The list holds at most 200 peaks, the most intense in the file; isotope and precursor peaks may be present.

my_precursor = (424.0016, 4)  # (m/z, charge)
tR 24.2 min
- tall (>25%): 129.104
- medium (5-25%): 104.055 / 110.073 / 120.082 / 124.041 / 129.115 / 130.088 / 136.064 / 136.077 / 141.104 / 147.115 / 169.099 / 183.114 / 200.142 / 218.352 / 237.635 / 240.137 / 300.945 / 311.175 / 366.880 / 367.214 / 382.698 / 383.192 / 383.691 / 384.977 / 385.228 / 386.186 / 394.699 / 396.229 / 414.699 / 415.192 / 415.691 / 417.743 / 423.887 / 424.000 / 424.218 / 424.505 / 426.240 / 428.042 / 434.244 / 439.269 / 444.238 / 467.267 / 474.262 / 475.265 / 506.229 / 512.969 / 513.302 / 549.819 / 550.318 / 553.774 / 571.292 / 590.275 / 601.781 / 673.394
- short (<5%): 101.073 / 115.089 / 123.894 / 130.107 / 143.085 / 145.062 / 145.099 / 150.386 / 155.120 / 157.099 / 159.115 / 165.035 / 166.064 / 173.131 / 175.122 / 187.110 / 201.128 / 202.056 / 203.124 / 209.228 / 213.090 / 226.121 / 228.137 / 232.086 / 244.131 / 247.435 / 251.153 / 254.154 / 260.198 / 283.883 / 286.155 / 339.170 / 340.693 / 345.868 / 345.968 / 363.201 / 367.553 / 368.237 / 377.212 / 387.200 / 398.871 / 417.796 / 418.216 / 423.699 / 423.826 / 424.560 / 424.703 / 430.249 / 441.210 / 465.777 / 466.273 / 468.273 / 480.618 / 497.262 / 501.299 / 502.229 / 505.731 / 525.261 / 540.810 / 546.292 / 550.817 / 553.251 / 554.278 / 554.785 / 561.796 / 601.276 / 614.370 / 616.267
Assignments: a1 (129.104) | y1-NH3 (130.088) | a1 13C (130.107) | y1 (147.115) | y4²⁺ (237.635) | PAA internal (240.137) | b2 (254.154) | PAAA internal (311.175) | y11³⁺ (366.880) | y11³⁺ 13C (367.214) | a4 (368.237) | y3 (377.212) | y16⁴⁺ (384.977) | y16⁴⁺ 13C (385.228) | b4 (396.229) | p⁴⁺ (424.000) | PAASV internal (426.240) | y8²⁺ (430.249) | a5 (439.269) | y9²⁺ (465.777) | b5 (467.267) | b5 13C (468.273) | y4 (474.262) | y4 13C (475.265) | y15³⁺ (480.618) | y16³⁺ (512.969) | y16³⁺ 13C (513.302) | y11-H2O²⁺ (540.810) | y11²⁺ (549.819) | y11²⁺ 13C (550.318) | y11²⁺ 13C2 (550.817) | y6 (673.394)
Plausible peptides: {"K[Formyl]PAAAKPAASVAKPTEK": "toss-up, 45%", "[Formyl]-KPAAAKPAASVAKPTEK": "long shot, 35%"}
Protein: Small ribosomal subunit protein bS16 (rpsP, A0A9Q3XUV9)

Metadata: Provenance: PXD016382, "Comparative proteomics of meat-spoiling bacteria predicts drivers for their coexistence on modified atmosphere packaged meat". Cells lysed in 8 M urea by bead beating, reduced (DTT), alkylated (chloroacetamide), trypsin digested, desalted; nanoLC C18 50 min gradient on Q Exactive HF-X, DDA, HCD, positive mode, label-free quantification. The peptides result from digestion with trypsin. For these measurements the instrument was Q Exactive HF-X and fragmentation was done by HCD.